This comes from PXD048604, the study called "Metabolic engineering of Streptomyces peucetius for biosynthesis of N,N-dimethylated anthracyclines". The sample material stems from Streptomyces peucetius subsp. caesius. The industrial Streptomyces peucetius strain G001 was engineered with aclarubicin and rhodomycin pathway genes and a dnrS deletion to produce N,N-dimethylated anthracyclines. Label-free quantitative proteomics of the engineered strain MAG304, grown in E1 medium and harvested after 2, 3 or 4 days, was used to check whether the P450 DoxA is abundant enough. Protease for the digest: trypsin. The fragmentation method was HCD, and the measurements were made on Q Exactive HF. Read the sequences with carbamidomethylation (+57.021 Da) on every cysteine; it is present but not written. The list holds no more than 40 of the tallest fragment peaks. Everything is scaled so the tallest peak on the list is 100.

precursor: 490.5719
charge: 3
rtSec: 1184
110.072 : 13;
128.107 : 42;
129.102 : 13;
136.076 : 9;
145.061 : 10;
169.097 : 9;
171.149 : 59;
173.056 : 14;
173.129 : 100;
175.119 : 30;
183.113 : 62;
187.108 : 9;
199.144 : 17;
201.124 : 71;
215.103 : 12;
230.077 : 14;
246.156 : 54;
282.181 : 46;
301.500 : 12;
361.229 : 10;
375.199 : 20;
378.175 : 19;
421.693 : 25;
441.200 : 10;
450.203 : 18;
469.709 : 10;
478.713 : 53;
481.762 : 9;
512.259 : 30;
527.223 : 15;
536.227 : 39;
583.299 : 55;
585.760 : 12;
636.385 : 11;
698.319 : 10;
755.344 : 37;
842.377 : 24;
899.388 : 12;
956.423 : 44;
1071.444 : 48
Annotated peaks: y1 (175.119) | y2 (246.156) | y3 (375.199) | y4 (512.259) | y5 (583.299) | y6 (698.319) | y7 (755.344) | y7^2 (378.175) | y8 (842.377) | y8^2 (421.693) | y9^2 (450.203) | y10 (956.423) | y10^2 (478.713) | y11 (1071.444) | y11^2 (536.227) | y12^2 (585.760) | b2 (201.124) | y9-18^2 (441.200) | y10-18^2 (469.709) | y11-18^2 (527.223) | b2-18 (183.113) | b3-18 (282.181) | a2 (173.129) | int GS (145.061) | int VV-28 (171.149) | int DG (173.056) | int VD-28 (187.108) | int VV (199.144) | int VD (215.103) | int DGG (230.077) | imm H (110.072)
First choice: VTVVDGGSGDAHEAR 0.99
Mods: none | Formula: C59H96N20O24 | Share of listed intensity explained: 89% | Observed mass: 1468.694 Da